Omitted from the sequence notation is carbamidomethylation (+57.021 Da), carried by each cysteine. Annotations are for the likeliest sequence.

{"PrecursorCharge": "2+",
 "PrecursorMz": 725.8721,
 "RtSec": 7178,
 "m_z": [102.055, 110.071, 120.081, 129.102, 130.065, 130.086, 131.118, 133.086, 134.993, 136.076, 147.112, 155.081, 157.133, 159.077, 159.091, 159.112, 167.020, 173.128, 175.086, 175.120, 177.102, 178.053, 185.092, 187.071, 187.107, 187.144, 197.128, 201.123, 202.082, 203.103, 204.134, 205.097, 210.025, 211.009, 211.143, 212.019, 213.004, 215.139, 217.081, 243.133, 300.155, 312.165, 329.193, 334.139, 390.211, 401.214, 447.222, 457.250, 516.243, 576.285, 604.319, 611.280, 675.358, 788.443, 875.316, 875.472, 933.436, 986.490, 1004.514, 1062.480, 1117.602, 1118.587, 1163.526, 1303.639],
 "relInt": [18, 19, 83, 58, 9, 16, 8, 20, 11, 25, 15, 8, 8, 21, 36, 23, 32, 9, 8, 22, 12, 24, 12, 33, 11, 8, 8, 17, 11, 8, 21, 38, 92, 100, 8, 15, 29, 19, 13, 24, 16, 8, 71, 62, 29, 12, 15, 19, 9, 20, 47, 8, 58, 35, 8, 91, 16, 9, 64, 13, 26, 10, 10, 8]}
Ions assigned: {"y1 +R": 175.120, "y3 +PG": 329.193, "y4 +Q": 457.250, "y5 +F": 604.319, "y6 +A": 675.358, "y7 +L": 788.443, "y8 +S": 875.472, "y9 +E": 1004.514, "y10 +L": 1117.602, "b2 +FG": 205.097, "b3 +E": 334.139, "b4 +L": 447.222, "y3-NH3": 312.165, "a2": 177.102, "internal PG": 155.081, "internal GE-CO": 159.077, "internal SL-CO": 173.128, "internal GE": 187.071, "internal SL": 201.123, "internal EL-CO": 215.139, "internal ES": 217.081, "internal EL": 243.133, "internal GEL": 300.155, "immonium E": 102.055, "immonium F": 120.081}
Best match: FGELESLAFQPGR - 99%
Modified residues: none
Molecular formula: C66H99N17O20
Explained intensity: 51%
Neutral mass: 1449.730 Da
Order taken from the database: F1-G2, P11-G12

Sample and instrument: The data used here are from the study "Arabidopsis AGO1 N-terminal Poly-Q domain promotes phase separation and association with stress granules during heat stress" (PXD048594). The biological material was derived from Arabidopsis thaliana. The sample: material: seedlings, GFP immunoprecipitate. The peptides come from proteins digested with trypsin. Instrument used: Q Exactive Plus.